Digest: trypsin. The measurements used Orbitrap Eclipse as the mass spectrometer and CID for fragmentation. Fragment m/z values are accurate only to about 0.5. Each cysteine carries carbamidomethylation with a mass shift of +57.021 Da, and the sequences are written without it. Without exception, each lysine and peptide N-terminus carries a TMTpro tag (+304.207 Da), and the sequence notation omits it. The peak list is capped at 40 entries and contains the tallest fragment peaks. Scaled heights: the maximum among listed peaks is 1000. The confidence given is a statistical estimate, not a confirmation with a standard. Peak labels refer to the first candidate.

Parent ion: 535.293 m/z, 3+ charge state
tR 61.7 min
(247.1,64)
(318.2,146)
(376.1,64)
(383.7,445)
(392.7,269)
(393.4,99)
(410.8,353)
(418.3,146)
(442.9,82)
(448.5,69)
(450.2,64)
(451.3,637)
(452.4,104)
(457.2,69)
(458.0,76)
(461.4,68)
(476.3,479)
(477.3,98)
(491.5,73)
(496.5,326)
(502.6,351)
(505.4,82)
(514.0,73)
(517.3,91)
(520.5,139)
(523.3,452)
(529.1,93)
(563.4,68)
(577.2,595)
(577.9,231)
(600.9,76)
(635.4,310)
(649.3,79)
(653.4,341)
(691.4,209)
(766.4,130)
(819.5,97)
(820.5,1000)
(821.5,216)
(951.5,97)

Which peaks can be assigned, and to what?
* 451.3 = y1
* 653.4 = y3
* 392.7 = y4^2
* 457.2 = y5^2
* 418.3 = b1
* 505.4 = b2
* 691.4 = b3
* 820.5 = b4
* 410.8 = b4^2
* 951.5 = b5
* 476.3 = b5^2
* 577.2 = b7^2
* 766.4 = y4-18
* 448.5 = y5-18^2
* 452.4 = y1 13C
* 821.5 = b4 13C

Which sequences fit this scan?
1) ISWEMDSK, 99%

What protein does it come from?
Phytanoyl-CoA hydroxylase-interacting protein-like (PHYHIPL, Q96FC7), residues 68 to 75.

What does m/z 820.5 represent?
The m/z 820.5 peak is b4, meaning the first 4 residues (ISWE), charge 1+.

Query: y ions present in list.
y1, y3, y4 and y5.

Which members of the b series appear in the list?
b1, b2, b3, b4, b5 and b7.